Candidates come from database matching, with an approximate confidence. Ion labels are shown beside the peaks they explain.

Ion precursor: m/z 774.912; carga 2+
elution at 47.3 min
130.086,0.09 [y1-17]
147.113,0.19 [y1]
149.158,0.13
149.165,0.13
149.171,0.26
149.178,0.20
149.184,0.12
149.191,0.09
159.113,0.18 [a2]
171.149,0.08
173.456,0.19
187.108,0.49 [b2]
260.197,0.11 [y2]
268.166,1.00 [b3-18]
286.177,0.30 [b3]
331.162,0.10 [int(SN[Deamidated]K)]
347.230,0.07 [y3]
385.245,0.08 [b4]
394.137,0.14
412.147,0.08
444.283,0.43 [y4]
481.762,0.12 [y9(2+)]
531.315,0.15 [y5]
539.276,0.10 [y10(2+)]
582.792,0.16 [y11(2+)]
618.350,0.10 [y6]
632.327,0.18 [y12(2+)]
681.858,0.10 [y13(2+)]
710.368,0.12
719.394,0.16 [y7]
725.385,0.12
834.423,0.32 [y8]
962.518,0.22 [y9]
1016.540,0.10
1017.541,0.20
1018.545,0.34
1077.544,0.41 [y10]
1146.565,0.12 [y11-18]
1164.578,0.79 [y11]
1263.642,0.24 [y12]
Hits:
1. VSVVSN[Deamidated]KDTSSPSLK (prob. 0.99)
Theoretical neutral mass: 1547.8043 Da; Intensity explained: 73%; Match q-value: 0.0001; Organism: Fusobacterium nucleatum; Order not shown by the fragments: V1-S2

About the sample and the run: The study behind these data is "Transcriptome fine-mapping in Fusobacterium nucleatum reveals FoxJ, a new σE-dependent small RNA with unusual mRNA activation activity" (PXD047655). The sample analysed here came from Fusobacterium nucleatum subsp. nucleatum ATCC 23726. Conditions of this sample: strain: ATCC 23726; material: cells; genome: NZ_CP028109.1. Proteins were cut into peptides with trypsin. Which instrument and fragmentation? Orbitrap Fusion and HCD.